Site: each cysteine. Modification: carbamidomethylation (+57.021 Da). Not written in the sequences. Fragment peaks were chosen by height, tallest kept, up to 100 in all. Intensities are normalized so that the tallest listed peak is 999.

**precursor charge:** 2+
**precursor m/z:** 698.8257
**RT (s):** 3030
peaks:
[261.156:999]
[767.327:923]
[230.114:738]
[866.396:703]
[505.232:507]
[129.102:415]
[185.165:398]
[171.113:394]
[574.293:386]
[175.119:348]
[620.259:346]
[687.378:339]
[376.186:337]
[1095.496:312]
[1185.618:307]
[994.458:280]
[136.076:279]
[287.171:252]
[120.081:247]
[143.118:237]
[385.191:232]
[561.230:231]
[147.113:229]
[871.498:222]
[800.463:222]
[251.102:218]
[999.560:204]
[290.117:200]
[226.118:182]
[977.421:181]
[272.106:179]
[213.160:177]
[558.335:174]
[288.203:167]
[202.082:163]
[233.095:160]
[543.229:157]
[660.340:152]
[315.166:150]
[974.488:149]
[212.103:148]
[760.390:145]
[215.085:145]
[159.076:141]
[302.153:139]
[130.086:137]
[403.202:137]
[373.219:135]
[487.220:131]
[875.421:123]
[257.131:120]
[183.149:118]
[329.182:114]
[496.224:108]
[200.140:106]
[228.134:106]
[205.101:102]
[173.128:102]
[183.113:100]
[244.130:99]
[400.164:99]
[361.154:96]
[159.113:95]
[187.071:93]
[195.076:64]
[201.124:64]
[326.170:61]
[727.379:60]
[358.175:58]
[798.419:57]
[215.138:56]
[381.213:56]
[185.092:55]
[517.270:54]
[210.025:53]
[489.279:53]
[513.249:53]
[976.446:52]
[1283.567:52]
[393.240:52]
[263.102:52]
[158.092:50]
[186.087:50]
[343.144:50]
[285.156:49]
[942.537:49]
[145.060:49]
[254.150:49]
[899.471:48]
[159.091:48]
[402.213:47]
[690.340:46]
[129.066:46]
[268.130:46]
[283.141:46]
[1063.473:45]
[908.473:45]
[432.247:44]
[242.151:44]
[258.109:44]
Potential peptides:
  LGMTQVFDESNR (prob. 0.90)
Molecular formula: C58H93N17O21S
Monoisotopic mass: 1395.6453 Da
Precursor error: -6.0 ppm
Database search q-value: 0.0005
Taxon: Mycobacterium tuberculosis
Observed mass: 1395.637 Da
Residues the ladder does not order: S10-N11
Peak annotations: y6 = 767.327 | y7 = 866.396 | y4 = 505.232 | b2 = 171.113 | y1 = 175.119 | y5 = 620.259 | y3 = 376.186 | y9 = 1095.496 | y8 = 994.458 | Imm-F = 120.081 | a2 = 143.118 | b4-H2O = 385.191 | int. GMT = 290.117 | y8-NH3 = 977.421 | int. GMT-H2O = 272.106 | b3 = 302.153 | b4 = 403.202 | y4-H2O = 487.220 | int. TQV = 329.182 | int. MTQ = 361.154 | y3-H2O = 358.175 | b5-H2O = 513.249 | y8-H2O = 976.446 | y11 = 1283.567 | y1-NH3 = 158.092 | int. MTQ-H2O = 343.144
Probable co-eluting peptide: SGGIVTQEAPIHVSNVMVVDSDGKPTR (4+, m/z 699.11): b2 = 145.060 | b3 = 202.082 | b4 = 315.166 | y3 = 373.219 | y5 = 558.335 | y7 = 760.390 | y8 = 875.421 | y9 = 974.488

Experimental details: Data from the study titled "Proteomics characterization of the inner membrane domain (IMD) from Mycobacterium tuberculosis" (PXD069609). This sample is of Mycobacterium tuberculosis TBR27 origin. Conditions of this sample: material: inner membrane domain fraction; medium: Middlebrook 7H9 with OADC. The protease used was trypsin. Recorded on Q Exactive.